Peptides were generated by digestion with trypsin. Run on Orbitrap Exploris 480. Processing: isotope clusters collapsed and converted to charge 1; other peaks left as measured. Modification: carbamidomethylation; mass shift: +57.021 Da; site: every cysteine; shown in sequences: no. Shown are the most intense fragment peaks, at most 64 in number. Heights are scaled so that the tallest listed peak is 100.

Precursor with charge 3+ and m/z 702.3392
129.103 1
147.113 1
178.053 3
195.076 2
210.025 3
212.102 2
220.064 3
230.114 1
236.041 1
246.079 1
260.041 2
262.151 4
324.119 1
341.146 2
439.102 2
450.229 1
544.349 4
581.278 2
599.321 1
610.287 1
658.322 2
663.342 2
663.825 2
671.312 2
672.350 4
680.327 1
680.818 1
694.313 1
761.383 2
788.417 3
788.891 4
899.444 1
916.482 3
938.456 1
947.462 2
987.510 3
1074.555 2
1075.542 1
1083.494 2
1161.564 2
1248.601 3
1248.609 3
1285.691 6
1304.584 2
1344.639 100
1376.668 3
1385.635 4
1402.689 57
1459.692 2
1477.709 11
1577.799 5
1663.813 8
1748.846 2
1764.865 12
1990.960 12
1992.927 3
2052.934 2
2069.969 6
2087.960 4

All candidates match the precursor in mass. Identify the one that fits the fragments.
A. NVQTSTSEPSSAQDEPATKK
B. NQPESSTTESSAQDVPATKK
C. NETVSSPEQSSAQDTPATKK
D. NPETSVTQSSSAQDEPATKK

Option D: NPETSVTQSSSAQDEPATKK. The number of matched b and y ions is 8 for A, 3 for B, 3 for C and 17 for D.

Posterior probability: 99%
Ions assigned: y1-H2O 129.103, y1 147.113, b2-NH3 195.076, b2 212.102, b3-NH3 324.119, b3 341.146, y8-NH3 2+ 450.229, y5 544.349, b6-H2O 610.287, y13-NH3 2+ 680.327, y7 788.417, y15 2+ 788.891, y8-NH3 899.444, y8 916.482, y18-H2O 2+ 938.456, y18 2+ 947.462, y9 987.510, y10 1074.555, y11 1161.564, y12 1248.609, y13 1376.668, y14-H2O 1459.692, y14 1477.709, y16 1663.813, y17 1764.865, y19 1990.960